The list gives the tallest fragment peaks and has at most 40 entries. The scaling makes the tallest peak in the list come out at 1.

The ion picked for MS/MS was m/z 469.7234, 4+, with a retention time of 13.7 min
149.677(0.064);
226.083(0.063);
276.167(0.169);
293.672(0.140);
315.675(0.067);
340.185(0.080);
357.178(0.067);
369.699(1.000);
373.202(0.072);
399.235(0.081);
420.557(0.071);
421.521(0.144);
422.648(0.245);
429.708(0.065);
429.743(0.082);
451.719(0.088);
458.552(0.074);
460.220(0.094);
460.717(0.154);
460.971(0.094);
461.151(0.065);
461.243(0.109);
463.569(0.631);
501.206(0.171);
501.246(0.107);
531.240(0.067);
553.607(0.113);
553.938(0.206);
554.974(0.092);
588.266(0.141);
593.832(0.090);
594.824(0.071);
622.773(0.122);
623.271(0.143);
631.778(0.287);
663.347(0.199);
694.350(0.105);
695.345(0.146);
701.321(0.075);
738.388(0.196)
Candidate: YHSIISNSDNDPEKEK
Reliability: fairly confident, 90%
Could also be: none in contention
Modifications: none
Calculated monoisotopic mass: 1874.8646 Da
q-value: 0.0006
Fragment annotation:
149.677(0.064) "unknown";
226.083(0.063) "unknown";
276.167(0.169) "unknown";
293.672(0.140) "unknown";
315.675(0.067) "y5(2+)";
340.185(0.080) "unknown";
357.178(0.067) "unknown";
369.699(1.000) "unknown";
373.202(0.072) "unknown";
399.235(0.081) "unknown";
420.557(0.071) "unknown";
421.521(0.144) "y11(3+)";
422.648(0.245) "unknown";
429.708(0.065) "unknown";
429.743(0.082) "unknown";
451.719(0.088) "b8(2+)";
458.552(0.074) "unknown";
460.220(0.094) "unknown";
460.717(0.154) "unknown";
460.971(0.094) "unknown";
461.151(0.065) "unknown";
461.243(0.109) "unknown";
463.569(0.631) "unknown";
501.206(0.171) "unknown";
501.246(0.107) "b4";
531.240(0.067) "y9(2+)";
553.607(0.113) "unknown";
553.938(0.206) "unknown";
554.974(0.092) "unknown";
588.266(0.141) "y10(2+)";
593.832(0.090) "unknown";
594.824(0.071) "unknown";
622.773(0.122) "y11-18(2+)";
623.271(0.143) "y11-17(2+)";
631.778(0.287) "y11(2+)";
663.347(0.199) "unknown";
694.350(0.105) "unknown";
695.345(0.146) "unknown";
701.321(0.075) "unknown";
738.388(0.196) "unknown"

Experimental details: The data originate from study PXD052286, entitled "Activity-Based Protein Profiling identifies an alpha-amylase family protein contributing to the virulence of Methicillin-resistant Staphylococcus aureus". The biological material was derived from Staphylococcus aureus. The protease used was trypsin. The mass spectrometer used was LTQ Orbitrap, with CID as the fragmentation method.